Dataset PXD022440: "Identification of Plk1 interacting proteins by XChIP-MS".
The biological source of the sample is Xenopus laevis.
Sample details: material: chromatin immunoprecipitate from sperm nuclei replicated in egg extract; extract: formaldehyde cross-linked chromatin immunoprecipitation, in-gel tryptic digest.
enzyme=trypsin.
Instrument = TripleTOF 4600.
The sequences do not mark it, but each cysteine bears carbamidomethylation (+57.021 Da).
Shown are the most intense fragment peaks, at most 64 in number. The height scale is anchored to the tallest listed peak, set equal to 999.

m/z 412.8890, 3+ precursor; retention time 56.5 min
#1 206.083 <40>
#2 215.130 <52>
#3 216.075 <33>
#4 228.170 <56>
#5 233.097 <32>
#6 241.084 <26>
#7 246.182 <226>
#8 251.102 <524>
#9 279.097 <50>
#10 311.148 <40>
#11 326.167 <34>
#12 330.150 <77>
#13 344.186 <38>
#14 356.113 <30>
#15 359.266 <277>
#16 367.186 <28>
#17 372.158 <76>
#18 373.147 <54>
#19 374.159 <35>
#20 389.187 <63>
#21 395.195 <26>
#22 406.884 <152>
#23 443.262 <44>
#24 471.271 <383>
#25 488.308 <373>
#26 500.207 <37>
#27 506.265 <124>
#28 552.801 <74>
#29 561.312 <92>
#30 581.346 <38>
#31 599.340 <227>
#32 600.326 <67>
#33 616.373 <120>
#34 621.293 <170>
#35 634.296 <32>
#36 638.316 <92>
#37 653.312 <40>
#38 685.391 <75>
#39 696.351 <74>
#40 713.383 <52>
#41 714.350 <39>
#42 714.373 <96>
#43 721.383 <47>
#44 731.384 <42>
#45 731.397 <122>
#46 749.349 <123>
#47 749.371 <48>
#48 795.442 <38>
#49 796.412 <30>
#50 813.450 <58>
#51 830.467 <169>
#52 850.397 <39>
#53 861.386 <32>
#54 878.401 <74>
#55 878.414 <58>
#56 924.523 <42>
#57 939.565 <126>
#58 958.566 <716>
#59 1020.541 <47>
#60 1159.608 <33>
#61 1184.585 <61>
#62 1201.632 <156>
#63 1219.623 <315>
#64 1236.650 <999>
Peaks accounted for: 228.170: y2-H2O; 246.182: y2; 251.102: a2; 279.097: b2; 311.148: b5^2; 359.266: y3; 389.187: b3-H2O; 406.884: prec-H2O^3; 471.271: y8-NH3^2; 488.308: y4; 506.265: b4; 552.801: y9-NH3^2; 561.312: y9^2; 599.340: y5-NH3; 616.373: y5; 621.293: b5; 713.383: y6-H2O; 714.373: y6-NH3; 731.397: y6; 749.349: b6; 813.450: y7-NH3; 830.467: y7; 850.397: a7; 878.401: b7; 958.566: y8; 1236.650: prec
Assignment: DYKVDQEIVK
ID confidence: confident
Next best: none
Modified residues: none
Formula: C55H89N13O19
Monoisotopic mass: 1235.6398 Da
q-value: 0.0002
Observed mass: 1235.645 Da
Residues the ladder does not order: V9-K10